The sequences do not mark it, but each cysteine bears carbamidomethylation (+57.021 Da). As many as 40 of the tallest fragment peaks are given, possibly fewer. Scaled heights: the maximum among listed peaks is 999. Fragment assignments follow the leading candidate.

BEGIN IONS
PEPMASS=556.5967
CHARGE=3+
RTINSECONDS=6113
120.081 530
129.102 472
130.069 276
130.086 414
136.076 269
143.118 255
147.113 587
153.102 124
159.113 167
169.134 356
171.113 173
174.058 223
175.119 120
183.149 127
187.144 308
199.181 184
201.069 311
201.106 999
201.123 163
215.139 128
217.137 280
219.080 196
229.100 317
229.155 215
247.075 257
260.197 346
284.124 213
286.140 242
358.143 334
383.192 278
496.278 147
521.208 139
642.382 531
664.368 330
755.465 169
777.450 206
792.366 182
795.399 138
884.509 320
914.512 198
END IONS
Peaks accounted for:
120.081  Imm-F
129.102  y1-H2O+
130.086  y1-NH3+
147.113  y1+
219.080  a2+
247.075  b2+
260.197  y2+
664.368  y6+
777.450  y7+
914.512  y8+
Proposed sequence: MDSSGFEHIFAGEIK
Match probability: 0.90
Precursor error: +1.3 ppm
Cleavages seen: 6 of 14
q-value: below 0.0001
From protein: Uridylate-specific endoribonuclease (endou, A0A8C4DHF6)
Residues the ladder does not order: M1-D2, S3-E7, F10-E13

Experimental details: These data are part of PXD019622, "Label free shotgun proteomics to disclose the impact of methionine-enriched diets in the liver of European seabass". The sample derives from Dicentrarchus labrax. Recorded for this sample: material: liver; time: 85 days of feeding. The proteins had been digested by trypsin. Mass spectrometer: Q Exactive.